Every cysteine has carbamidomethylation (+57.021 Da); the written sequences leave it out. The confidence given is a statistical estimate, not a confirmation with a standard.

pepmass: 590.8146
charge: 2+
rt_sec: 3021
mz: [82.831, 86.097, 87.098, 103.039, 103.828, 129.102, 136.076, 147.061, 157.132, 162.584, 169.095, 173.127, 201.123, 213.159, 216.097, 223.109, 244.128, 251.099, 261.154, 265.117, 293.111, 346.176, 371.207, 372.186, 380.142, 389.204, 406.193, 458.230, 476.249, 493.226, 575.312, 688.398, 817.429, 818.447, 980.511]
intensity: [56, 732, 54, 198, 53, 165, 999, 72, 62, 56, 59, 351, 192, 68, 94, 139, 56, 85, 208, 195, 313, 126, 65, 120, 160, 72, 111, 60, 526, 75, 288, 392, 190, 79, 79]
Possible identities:
1. LSYELVSQNK: 0.99
Molecular formula: C52H85N13O18
Calculated mass: 1179.6136 Da
Mass error: +0.9 ppm
Explained intensity: 87%
Backbone bonds with an ion: 6 of 9
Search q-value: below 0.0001
Order not shown by the fragments: L1-S2, S7-Q8, N9-K10
Matched peaks: 86.097 immonium L/I, 129.102 y1-H2O, 136.076 immonium Y, 173.127 a2, 201.123 b2, 213.159 int LV, 216.097 int SQ, 223.109 int SY-CO, 244.128 y2-NH3, 251.099 int SY, 261.154 y2, 265.117 int YE-CO, 293.111 int YE, 346.176 b3-H2O, 372.186 y3-NH3, 380.142 int SYE, 406.193 int YEL, 458.230 y4-H2O, 476.249 y4, 493.226 b4, 575.312 y5, 688.398 y6, 817.429 y7, 980.511 y8

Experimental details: organism=Streptococcus pneumoniae TIGR4. Sample details: strain: TIGR4; material: purified 70S ribosome; extract: in-gel trypsin digest, three gel slices. The protease used was trypsin. Instrument for these spectra: Q Exactive HF.